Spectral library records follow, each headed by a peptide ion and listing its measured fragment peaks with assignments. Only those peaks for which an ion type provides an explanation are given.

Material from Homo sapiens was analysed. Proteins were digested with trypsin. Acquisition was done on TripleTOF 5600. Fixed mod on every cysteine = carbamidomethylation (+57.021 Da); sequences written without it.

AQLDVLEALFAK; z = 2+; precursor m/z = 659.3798
120.080:51 = F immonium
183.073:52 = b2-17
218.147:43 = y2
313.193:42 = b3
314.169:43 = int(LEA)
365.220:42 = y3
457.231:41 = int(DVLE)
478.310:51 = y4
510.261:31 = b5-17
549.340:57 = y5
769.423:31 = b7
791.462:68 = y7
890.519:31 = y8
1005.570:78 = y9
1118.631:100 = y10
Conf.: almost certain